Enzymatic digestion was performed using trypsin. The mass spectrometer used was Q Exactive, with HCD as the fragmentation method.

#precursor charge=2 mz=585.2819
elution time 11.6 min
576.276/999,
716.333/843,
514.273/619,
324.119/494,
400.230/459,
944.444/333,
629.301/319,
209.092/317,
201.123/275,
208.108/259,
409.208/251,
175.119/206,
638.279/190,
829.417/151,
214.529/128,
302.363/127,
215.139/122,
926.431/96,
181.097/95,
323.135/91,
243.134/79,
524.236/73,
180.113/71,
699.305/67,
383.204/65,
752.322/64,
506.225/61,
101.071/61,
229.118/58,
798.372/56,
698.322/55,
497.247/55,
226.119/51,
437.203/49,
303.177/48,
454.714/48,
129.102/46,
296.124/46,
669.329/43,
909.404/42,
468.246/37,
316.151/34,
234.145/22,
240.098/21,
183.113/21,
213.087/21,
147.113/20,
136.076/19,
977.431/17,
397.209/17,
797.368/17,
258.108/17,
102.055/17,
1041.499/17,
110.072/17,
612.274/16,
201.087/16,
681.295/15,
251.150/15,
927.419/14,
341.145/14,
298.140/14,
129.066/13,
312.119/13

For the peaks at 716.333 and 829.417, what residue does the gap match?
Observed difference: 113.084. Matching residue: leucine or isoleucine (L/I). Residue mass: 113.084.

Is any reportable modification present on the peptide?
No, none to report.

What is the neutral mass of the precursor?
Evaluating 2 × (m/z − 1.00728) gives 1168.549 Da.

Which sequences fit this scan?
QPDLSDNPQR
ID confidence: high

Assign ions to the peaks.
101.071 (a1), 175.119 (y1), 183.113 (internal LS-H2O), 201.123 (internal LS), 208.108 (b2-H2O), 209.092 (b2-NH3), 213.087 (internal PD), 226.119 (b2), 229.118 (internal DL), 298.140 (internal DLS-H2O), 303.177 (y2), 316.151 (internal DLS), 323.135 (b3-H2O), 324.119 (b3-NH3), 341.145 (b3), 383.204 (y3-NH3), 400.230 (y3), 437.203 (b4-NH3), 497.247 (y4-NH3), 514.273 (y4), 524.236 (b5-NH3), 576.276 (precursor-H2O++), 612.274 (y5-NH3), 629.301 (y5), 638.279 (b6-H2O), 698.322 (y6-H2O), 699.305 (y6-NH3), 716.333 (y6), 752.322 (b7-H2O), 829.417 (y7), 926.431 (y8-H2O), 927.419 (y8-NH3), 944.444 (y8), 977.431 (b9-H2O), 1041.499 (y9)

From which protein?
Type IVB secretion system protein DotA (dotA, A0AAN5SZI3), residues 547 to 556; it is shared, with other genes numbering 2.

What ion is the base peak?
What appears at m/z 576.276 is precursor-H2O++, namely the whole peptide after loss of water.

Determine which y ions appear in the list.
y1, y2, y3, y4, y5, y6, y7, y8 and y9.